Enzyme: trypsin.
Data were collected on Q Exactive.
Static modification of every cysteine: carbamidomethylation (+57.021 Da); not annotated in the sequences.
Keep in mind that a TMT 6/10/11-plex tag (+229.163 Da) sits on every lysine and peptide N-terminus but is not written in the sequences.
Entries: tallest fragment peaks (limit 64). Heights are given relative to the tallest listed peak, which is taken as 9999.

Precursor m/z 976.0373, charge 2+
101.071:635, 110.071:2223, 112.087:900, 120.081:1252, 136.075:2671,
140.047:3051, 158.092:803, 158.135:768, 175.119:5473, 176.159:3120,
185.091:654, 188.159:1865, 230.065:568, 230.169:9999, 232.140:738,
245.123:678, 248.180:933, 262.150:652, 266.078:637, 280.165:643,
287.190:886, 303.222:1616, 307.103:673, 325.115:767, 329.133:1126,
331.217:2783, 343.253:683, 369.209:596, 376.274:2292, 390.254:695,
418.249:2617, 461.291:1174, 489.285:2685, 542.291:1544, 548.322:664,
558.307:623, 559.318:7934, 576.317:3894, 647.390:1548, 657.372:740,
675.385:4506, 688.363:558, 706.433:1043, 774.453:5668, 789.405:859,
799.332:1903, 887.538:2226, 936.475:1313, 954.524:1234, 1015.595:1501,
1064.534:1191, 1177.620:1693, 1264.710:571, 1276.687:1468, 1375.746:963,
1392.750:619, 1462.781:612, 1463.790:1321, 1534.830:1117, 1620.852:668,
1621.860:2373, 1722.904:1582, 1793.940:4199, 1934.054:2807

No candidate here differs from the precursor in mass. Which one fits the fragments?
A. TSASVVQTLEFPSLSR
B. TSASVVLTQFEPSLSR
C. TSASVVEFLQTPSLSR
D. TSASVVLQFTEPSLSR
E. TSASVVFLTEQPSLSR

Option D.

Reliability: 0.99
Labelled peaks: 230.169 tag ion, 559.318 y5, 774.453 b6, 175.119 y1, 675.385 b5, 576.317 b4, 331.217 b1, 489.285 b3, 418.249 b2, 887.538 b7, 1177.620 y10, 303.222 a1, 647.390 a5, 542.291 y5-NH3, 1015.595 b8, 1276.687 y11, 936.475 y8, 120.081 imm(F), 1064.534 y9, 461.291 a3, 1375.746 y12, 112.087 imm(R-NH3), 789.405 y7, 158.092 y1-NH3, 657.372 b5-H2O, 390.254 a2, 245.123 y2-NH3, 1620.852 y15, 548.322 a4, 185.091 int PS, 262.150 y2, 101.071 imm(Q), 558.307 b4-H2O, 1392.750 b11, 1462.781 y13, 688.363 y6